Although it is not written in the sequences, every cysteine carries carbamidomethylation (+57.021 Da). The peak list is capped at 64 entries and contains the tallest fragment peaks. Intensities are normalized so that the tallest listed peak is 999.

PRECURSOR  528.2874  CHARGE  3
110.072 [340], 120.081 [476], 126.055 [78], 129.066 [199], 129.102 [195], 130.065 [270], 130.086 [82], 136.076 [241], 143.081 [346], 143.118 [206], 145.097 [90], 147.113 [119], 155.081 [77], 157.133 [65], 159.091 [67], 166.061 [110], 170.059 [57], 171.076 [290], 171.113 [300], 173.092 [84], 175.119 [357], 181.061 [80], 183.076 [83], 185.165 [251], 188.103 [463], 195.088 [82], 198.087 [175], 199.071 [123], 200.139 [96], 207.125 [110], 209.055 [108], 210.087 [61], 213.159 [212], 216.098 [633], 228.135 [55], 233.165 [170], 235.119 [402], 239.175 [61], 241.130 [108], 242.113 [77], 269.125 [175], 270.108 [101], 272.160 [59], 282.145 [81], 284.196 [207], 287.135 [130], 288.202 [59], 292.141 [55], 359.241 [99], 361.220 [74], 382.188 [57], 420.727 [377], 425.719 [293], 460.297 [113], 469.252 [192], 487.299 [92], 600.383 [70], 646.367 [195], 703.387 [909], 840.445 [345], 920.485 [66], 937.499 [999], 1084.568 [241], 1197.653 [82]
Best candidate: NTAVIFPHGWTALR
Confidence: 99%
Other candidates: nothing close
Mods: none
Monoisotopic mass: 1581.8416 Da
Precursor mass error: -0.8 ppm
Explained intensity: 60%
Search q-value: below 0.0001
Observed mass: 1581.840 Da
Order not fixed by the main ion series: N1-T2, F6-P7, W10-T11
Annotation: immonium H (110.072), immonium F (120.081), int(AV-CO) (143.118), int(TA-CO) (145.097), int(TA-H2O) (155.081), immonium W (159.091), int(AV) (171.113), int(TA) (173.092), y1 (175.119), int(VI-CO) (185.165), a2 (188.103), int(HG) (195.088), b2-H2O (198.087), b2-NH3 (199.071), int(PH-CO) (207.125), int(VI) (213.159), b2 (216.098), int(PH) (235.119), b3-H2O (269.125), b3-NH3 (270.108), int(TAV) (272.160), int(AVI) (284.196), b3 (287.135), y2 (288.202), int(PHG) (292.141), y3 (359.241), int(FPH) (382.188), y7++ (420.727), b9++ (469.252), y6 (703.387), y7 (840.445), y9 (1084.568), y10 (1197.653)

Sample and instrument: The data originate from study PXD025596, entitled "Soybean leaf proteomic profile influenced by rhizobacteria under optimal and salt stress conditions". The specimen is from Glycine max. Conditions of this sample: material: leaf; setting: growth chamber, vermiculite; time: 28 days after planting. enzyme=trypsin. Instrument used: Q Exactive HF.